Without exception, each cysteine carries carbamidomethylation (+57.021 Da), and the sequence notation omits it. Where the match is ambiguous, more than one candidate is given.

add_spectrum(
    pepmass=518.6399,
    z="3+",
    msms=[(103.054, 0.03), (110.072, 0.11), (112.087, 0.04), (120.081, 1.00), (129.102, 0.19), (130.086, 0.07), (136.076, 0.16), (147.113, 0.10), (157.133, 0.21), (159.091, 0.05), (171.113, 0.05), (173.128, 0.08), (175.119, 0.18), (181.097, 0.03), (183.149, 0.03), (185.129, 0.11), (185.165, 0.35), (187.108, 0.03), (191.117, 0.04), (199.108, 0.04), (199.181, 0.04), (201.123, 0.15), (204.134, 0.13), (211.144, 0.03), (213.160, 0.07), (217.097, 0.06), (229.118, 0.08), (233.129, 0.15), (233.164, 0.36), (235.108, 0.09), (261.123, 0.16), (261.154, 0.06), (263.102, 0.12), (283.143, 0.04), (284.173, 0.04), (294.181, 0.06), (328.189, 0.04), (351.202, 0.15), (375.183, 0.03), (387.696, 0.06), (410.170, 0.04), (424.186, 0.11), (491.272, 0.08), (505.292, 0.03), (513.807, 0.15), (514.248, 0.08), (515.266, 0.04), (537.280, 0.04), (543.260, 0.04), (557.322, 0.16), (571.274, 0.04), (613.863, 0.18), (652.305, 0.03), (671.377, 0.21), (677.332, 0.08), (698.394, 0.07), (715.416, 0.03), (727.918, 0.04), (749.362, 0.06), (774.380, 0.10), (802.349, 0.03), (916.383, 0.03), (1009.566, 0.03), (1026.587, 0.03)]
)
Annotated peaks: 175.119 (y1), 715.416 (y6), 513.807 (y9(2+)), 557.322 (y10(2+)), 613.863 (y11(2+)), 671.377 (y12(2+)), 727.918 (y13(2+)), 213.160 (b2), 328.189 (b3), 698.394 (y6-NH3), 1009.566 (y9-NH3), 505.292 (y9-NH3(2+)), 185.165 (a2), 112.087 (imm(R-NH3))
Top hit: VIDISPTIAEAIRR
Confidence in the match: secure
Alternatives: none found
PTMs: none
Theoretical neutral mass: 1552.8937 Da
Precursor mass error: +2.7 ppm
Cleavages seen: 7 of 13
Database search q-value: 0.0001
Source protein: ribose-phosphate diphosphokinase (NCU06970, V5IML6)
Protein's organism: Neurospora crassa
Residues whose order the peaks leave open: P6-I8, A9-R13

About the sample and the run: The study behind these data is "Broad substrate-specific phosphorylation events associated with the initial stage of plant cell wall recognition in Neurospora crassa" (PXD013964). The material is from Neurospora crassa. The peptides result from digestion with trypsin. Instrument of acquisition: Q Exactive.